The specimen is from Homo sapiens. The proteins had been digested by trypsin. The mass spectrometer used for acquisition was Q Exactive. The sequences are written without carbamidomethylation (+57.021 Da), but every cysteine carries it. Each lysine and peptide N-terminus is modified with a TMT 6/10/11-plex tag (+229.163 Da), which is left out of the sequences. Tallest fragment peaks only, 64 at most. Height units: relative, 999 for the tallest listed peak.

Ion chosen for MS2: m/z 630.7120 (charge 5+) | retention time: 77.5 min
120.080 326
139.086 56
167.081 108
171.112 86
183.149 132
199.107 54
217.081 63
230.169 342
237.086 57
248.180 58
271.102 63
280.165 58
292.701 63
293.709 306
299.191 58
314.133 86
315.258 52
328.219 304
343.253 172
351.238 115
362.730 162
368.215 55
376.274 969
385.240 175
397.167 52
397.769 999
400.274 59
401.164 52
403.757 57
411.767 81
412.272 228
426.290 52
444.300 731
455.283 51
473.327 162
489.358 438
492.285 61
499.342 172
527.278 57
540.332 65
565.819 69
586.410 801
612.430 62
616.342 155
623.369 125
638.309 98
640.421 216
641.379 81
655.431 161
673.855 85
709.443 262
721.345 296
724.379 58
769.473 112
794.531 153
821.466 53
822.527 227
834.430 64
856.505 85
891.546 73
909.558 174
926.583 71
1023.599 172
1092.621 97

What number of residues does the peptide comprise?
Residue count: 23.

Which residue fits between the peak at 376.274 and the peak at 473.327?
Taking the difference yields 97.053, in agreement with proline (P), residue mass 97.053.

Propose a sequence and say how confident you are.
S(+79.97)LQTLPTDSSTFDTDTFCPPRPK 0.99

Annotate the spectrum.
[(120.080, "Imm-F"), (230.169, "tag ion"), (314.133, "int(PTD)"), (376.274, "y1"), (397.167, "b1"), (401.164, "int(PTDS)"), (403.757, "y5-NH3++"), (412.272, "y5++"), (473.327, "y2"), (492.285, "y6++"), (540.332, "b3-H3PO4"), (565.819, "y7++"), (616.342, "y8++"), (638.309, "b3"), (641.379, "b4-H3PO4"), (673.855, "y9++"), (721.345, "b4-H2O"), (724.379, "y10++"), (834.430, "b5-H2O")]

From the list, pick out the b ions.
b1 and b3.

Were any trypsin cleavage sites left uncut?
It has none.

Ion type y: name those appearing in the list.
y1, y2, y5, y6, y7, y8, y9 and y10.